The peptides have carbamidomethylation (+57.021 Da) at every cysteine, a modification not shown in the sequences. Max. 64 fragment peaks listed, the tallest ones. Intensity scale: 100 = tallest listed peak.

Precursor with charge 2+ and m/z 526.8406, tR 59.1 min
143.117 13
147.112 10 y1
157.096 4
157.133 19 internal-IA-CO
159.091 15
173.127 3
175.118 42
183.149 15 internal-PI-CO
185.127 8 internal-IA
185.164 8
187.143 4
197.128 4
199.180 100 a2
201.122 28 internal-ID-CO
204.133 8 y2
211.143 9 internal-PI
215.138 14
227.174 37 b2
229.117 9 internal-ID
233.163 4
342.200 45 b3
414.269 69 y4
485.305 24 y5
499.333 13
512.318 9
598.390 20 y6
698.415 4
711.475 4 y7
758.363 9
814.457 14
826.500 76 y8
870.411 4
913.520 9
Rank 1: IIDIIAPIGK - 99%
Molecular formula: C50H89N11O13; Mass error: +2.4 ppm; Bonds covered: 7 of 9; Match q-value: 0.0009; Stretches of unproven order: P7-I8

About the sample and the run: Digestion of the proteins employed trypsin. Acquisition was done on Q Exactive HF.